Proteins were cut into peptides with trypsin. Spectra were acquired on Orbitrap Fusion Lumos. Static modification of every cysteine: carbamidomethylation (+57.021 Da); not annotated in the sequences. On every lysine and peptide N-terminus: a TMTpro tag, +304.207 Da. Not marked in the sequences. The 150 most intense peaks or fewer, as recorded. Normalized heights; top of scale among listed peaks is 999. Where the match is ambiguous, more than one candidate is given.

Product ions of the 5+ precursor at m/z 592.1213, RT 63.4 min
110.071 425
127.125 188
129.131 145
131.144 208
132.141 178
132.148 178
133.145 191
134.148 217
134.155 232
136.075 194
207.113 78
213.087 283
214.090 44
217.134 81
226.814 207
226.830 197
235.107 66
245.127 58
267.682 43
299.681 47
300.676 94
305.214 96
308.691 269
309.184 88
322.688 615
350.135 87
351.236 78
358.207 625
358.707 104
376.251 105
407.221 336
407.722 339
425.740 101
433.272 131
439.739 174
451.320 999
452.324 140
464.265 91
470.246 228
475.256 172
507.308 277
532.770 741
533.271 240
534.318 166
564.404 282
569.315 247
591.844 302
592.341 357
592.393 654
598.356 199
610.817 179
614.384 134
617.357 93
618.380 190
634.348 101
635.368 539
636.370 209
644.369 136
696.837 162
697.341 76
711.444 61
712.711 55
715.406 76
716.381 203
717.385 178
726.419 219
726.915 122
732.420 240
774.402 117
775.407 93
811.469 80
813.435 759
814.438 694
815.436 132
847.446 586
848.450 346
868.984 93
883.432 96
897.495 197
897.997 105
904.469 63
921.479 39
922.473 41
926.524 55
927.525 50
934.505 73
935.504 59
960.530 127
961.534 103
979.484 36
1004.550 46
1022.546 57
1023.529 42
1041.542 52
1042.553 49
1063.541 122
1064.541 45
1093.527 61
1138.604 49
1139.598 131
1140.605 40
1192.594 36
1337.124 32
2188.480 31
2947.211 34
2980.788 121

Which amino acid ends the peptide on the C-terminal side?
K, lysine.

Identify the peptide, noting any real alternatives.
1) TTHAYADVGN[+0.9840]GISEHGLLNHLK - 0.99

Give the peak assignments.
| m/z | ion |
|---|---|
| 110.07 | H immonium |
| 127.13 | reporter |
| 129.13 | reporter |
| 131.14 | reporter |
| 132.14 | reporter |
| 132.15 | reporter |
| 133.15 | reporter |
| 134.15 | reporter |
| 134.16 | reporter |
| 136.08 | Y immonium |
| 207.11 | AY-CO internal |
| 235.11 | AY internal |
| 305.21 | whole tag |
| 322.69 | b(3) 2+ |
| 350.14 | YAD internal |
| 351.24 | y(3) 2+ |
| 358.21 | b(4) 2+ |
| 358.71 | b(4) 2+ iso1 |
| 439.74 | b(5) 2+ |
| 451.32 | y(1) |
| 452.32 | y(1) iso1 |
| 475.26 | b(6) 2+ |
| 507.31 | b(2) |
| 532.77 | b(7) 2+ |
| 533.27 | b(7) 2+ iso1 |
| 564.40 | y(2) |
| 610.82 | b(9) 2+ |
| 618.38 | y(8) 2+ |
| 644.37 | b(3) |
| 696.84 | b(11) 2+ |
| 697.34 | b(11) 2+ iso1 |
| 715.41 | b(4) |
| 726.42 | y(10) 2+ |
| 726.92 | y(10) 2+ iso1 |
| 811.47 | y(12) 2+ |
| 868.98 | y(13) 2+ |
| 897.50 | y(14) 2+ |
| 898.00 | y(14) 2+ iso1 |
| 1004.55 | y(16) 2+ |

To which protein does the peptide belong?
Glycine dehydrogenase (decarboxylating) (gcvP, Q6MPZ6), residues 50 to 71.

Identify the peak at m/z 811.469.
The signal at m/z 811.469 corresponds to y(12) 2+, namely the last 12 residues (GISEHGLLNHLK), charge 2+.